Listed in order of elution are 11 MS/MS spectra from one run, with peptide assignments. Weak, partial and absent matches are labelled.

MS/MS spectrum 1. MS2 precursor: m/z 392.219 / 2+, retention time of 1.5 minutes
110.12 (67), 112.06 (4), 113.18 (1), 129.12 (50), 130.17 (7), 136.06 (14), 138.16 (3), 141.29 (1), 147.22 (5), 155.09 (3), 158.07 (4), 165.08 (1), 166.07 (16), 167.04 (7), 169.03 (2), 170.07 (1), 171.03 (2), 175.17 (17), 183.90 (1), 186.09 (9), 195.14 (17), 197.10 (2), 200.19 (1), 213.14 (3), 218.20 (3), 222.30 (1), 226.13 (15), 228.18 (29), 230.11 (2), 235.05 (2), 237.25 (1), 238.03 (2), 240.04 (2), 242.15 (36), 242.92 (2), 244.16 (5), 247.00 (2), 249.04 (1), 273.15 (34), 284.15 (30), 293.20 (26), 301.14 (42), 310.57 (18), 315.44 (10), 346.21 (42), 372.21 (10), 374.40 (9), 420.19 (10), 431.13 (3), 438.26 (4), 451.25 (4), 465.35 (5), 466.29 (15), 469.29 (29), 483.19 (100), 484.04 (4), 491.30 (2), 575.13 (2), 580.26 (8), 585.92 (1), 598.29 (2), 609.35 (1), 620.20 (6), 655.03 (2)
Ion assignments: none
Assignment: unknown
Measured neutral mass: 782.423 Da

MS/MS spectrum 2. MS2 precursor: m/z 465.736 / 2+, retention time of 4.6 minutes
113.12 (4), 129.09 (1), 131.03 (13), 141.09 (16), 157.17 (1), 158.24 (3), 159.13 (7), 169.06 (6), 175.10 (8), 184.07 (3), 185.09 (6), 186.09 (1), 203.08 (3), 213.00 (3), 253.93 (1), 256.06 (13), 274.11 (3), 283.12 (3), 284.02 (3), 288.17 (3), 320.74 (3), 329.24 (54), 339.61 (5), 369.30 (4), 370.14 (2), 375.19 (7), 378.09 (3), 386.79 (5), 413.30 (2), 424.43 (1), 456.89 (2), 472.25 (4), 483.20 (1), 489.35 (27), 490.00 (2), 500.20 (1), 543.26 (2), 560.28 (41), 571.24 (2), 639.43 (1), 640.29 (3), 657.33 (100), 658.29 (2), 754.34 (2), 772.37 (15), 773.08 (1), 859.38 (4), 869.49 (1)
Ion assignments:
a2	131.03
b2-H2O	141.09
b2	159.13
y1	175.10
b3-H2O	256.06
b3	274.11
y2	288.17
y6++	329.24
b4	375.19
y7++	386.79
precursor-H2O++	456.89
y6-NH3	640.29
y6	657.33
y6 13C	658.29
y7-H2O	754.34
y7	772.37
y8	859.38
Assignment: ASDTGPNLR, probability 90%
Molecular formula: C37H63N13O15 | Measured neutral mass: 929.457 Da

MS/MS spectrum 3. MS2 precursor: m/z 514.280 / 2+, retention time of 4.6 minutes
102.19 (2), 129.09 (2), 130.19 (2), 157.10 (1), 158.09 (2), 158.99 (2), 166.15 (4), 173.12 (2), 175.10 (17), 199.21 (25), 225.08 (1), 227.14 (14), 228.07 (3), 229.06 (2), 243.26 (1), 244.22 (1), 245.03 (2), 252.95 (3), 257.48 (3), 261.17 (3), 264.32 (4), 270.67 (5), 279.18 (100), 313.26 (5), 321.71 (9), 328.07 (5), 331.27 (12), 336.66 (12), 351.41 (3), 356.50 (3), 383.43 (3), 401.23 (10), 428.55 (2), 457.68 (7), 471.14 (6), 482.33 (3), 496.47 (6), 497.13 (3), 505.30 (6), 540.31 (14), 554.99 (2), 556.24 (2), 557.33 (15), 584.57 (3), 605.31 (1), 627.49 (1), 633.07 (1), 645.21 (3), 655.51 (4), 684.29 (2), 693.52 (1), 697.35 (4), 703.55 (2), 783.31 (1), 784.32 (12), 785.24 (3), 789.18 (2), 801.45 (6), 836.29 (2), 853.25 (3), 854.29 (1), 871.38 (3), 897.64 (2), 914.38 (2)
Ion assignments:
y1-NH3	158.09
y1	175.10
a2	199.21
b2	227.14
y4++	279.18
y2-H2O	313.26
y2	331.27
y5++	336.66
y6++	401.23
b4	471.14
precursor-H2O++	505.30
y4-NH3 or a5	540.31
y4	557.33
b6	697.35
y6-NH3	784.32
y6-NH3 13C	785.24
y6	801.45
Assignment: LLEDPERR, probability 90%
Molecular formula: C43H74N14O15 | Measured neutral mass: 1026.545 Da

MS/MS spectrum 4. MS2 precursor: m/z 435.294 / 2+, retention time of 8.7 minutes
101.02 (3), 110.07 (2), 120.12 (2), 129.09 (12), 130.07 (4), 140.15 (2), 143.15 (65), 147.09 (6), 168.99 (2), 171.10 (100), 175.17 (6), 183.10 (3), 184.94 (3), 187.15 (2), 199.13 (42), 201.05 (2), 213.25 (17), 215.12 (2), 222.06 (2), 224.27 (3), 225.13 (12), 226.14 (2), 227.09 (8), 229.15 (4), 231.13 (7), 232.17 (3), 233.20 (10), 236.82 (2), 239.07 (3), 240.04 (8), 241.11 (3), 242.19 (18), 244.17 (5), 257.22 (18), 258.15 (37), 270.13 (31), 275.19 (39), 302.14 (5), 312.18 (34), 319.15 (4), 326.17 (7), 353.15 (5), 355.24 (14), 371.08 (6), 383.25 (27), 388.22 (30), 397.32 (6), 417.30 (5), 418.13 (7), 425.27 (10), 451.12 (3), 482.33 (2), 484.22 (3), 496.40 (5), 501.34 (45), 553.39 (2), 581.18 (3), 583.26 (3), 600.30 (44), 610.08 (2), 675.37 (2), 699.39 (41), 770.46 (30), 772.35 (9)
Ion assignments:
y1-H2O	129.09
a2	143.15
y1	147.09
b2	171.10
a3	242.19
y2-H2O	257.22
y2-NH3	258.15
b3	270.13
y2	275.19
y3	388.22
b5	482.33
y4-NH3	484.22
y4	501.34
y5-NH3	583.26
y5	600.30
y6	699.39
y7	770.46
Assignment: VAVVLIQK, probability 99%
Molecular formula: C41H76N10O10 | Measured neutral mass: 868.573 Da

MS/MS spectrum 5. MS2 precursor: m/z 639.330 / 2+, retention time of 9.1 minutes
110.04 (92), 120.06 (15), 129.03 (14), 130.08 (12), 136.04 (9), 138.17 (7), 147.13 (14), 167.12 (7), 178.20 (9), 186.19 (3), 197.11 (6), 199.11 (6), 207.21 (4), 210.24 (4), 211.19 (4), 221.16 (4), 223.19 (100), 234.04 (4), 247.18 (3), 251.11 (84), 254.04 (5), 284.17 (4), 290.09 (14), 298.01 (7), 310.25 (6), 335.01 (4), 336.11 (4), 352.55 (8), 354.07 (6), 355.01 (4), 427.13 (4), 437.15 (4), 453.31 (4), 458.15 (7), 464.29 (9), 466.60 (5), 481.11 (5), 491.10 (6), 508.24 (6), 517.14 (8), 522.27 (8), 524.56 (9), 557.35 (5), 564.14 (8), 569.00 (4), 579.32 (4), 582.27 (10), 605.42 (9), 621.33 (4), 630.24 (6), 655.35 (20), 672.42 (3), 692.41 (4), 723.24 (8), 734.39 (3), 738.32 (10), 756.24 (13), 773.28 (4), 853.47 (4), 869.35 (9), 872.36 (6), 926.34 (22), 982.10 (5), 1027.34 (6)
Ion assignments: none
Assignment: none found
Measured neutral mass: 1276.645 Da

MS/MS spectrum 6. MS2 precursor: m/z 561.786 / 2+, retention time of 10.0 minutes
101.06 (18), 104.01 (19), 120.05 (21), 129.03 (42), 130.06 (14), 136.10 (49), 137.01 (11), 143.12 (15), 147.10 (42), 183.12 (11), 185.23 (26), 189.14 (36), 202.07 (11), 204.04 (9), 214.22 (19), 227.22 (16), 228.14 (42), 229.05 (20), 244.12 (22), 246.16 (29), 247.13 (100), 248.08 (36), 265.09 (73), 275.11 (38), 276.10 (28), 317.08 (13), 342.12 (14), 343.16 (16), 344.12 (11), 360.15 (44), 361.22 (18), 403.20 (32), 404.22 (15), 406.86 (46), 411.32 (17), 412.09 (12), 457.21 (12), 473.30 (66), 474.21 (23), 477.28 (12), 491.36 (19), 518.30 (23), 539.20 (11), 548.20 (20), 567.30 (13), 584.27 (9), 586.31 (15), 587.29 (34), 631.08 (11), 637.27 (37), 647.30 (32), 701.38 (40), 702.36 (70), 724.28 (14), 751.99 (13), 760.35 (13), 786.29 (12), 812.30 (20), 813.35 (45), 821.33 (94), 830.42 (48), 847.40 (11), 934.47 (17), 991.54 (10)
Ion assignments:
y1-H2O	129.03
y1	147.10
b2	189.14
y2	204.04
y3	317.08
y4	477.28
y6	647.30
y7	760.35
y8	847.40
y9	934.47
y10	991.54
Assignment: MGSSLGLC[+57.0215]LGK, probability 90%
Molecular formula: C46H83N13O15S2 | Measured neutral mass: 1121.557 Da

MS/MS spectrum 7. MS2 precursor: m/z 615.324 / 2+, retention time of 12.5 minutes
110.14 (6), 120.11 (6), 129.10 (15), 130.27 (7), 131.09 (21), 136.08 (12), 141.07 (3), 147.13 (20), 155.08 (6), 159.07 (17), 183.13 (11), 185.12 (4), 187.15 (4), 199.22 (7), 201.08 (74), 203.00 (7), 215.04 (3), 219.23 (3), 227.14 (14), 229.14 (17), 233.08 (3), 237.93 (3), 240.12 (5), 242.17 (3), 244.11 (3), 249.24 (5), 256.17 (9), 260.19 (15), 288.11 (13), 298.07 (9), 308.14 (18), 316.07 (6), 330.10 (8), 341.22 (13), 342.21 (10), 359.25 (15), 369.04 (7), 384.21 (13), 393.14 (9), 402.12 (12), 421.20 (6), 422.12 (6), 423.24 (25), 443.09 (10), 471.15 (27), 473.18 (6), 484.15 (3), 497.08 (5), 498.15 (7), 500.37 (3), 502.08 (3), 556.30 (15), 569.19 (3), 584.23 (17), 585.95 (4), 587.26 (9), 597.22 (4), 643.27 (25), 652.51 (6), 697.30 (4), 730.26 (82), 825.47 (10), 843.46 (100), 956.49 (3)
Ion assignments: none
Assignment: unidentified
Measured neutral mass: 1228.633 Da

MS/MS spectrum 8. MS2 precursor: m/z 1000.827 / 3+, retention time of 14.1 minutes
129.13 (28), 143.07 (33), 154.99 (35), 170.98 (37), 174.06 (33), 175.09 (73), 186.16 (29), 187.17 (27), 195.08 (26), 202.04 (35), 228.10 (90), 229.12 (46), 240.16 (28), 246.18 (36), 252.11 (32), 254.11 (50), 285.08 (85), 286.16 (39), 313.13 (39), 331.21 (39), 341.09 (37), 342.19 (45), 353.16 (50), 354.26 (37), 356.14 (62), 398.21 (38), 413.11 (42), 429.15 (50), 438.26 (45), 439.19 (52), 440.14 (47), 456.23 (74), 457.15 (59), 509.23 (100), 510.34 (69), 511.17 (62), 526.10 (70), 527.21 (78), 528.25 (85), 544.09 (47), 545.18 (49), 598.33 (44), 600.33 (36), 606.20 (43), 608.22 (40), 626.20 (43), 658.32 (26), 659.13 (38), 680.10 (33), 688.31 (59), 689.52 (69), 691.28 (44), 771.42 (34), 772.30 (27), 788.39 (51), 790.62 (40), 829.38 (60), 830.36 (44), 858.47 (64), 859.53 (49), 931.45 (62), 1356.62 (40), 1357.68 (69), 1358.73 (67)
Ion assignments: none
Assignment: no confident match
Measured neutral mass: 2999.459 Da

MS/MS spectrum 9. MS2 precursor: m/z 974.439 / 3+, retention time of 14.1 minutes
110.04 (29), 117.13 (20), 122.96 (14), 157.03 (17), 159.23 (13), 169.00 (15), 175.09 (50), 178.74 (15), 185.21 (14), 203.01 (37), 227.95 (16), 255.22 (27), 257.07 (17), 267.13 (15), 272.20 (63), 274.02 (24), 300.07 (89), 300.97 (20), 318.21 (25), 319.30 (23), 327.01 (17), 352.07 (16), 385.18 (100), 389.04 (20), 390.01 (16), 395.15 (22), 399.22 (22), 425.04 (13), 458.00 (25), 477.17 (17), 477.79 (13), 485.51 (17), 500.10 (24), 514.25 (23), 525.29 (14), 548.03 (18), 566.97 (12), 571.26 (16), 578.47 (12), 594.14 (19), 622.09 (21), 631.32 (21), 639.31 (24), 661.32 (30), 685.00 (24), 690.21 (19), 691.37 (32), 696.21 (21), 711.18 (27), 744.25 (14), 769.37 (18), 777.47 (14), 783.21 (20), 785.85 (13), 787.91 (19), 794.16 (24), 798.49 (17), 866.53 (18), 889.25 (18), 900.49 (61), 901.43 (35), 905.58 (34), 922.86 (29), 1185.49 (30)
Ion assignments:
Imm-H	110.04
y1	175.09
b2	203.01
y2	272.20
b3-H2O	300.07
b3	318.21
y3	385.18
b4	389.04
y5	631.32
y6	744.25
y13++	785.85
y8	900.49
y8 13C	901.43
Assignment: DSDASETVC[+57.0215]LC[+57.0215]NHFTHFGVLMDLPR, probability 99%
Molecular formula: C124H189N35O41S3 | Measured neutral mass: 2920.295 Da

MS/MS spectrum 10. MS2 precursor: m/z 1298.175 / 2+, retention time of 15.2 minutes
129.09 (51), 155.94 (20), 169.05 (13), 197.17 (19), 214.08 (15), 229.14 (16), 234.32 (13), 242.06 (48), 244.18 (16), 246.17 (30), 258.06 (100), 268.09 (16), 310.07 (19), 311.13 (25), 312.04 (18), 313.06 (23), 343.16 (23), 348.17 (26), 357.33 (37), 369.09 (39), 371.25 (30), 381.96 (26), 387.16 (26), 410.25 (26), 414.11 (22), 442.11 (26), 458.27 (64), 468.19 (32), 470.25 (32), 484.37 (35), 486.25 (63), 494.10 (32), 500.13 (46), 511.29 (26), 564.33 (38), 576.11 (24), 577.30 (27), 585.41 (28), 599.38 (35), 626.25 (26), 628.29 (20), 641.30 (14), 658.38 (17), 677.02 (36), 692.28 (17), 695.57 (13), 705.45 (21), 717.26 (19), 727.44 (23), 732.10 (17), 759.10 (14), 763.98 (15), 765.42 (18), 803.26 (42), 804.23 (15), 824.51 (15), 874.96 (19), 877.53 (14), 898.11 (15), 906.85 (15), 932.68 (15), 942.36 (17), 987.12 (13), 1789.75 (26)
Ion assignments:
y1-H2O	129.09
y2	234.32
b2	258.06
b3-H2O	311.13
y3	371.25
y4	486.25
y5	599.38
a6	692.28
Assignment: KEAYEVEIHRLLSEAEVLDHSK, probability 90%
Molecular formula: C114H183N31O38 | Measured neutral mass: 2594.335 Da

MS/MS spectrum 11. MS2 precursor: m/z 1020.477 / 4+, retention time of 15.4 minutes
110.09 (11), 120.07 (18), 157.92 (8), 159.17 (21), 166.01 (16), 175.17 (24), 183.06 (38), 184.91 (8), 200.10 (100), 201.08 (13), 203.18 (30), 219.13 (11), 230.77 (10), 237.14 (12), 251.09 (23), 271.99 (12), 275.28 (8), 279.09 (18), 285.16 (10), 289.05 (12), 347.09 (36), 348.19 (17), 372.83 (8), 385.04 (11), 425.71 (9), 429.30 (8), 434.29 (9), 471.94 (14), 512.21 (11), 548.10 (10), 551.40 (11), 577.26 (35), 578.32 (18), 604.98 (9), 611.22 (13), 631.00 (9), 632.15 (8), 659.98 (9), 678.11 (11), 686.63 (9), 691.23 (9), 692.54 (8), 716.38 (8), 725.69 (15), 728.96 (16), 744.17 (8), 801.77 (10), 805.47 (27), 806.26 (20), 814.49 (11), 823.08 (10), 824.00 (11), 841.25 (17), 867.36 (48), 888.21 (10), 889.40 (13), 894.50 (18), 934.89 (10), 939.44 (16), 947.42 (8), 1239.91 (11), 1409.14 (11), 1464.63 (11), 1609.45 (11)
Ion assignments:
Imm-H	110.09
Imm-F	120.07
Imm-W	159.17
y1	175.17
b2-NH3	183.06
b2	200.10
y2-NH3 or y5++	289.05
b3	347.09
y5	577.26
y5 13C	578.32
y6	692.54
y7	805.47
y15++	823.08
y23+++	867.36
y25+++	939.44
Assignment: AQFMSLWDGLDTDHSC[+57.0215]QVIVMGATNRPQDLDSAIMR, probability 90%
Molecular formula: C172H272N50O57S4 | Measured neutral mass: 4077.879 Da

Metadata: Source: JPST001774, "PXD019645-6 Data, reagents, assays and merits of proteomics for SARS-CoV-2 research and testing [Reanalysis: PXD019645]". The data also support Vero E6 genome annotation and spectral libraries for DIA and PRM assays of viral proteins. Proteolysis: trypsin. What were the spectra measured on? Orbitrap Fusion Lumos. Low-resolution MS/MS; allow 0.5 m/z on fragment masses.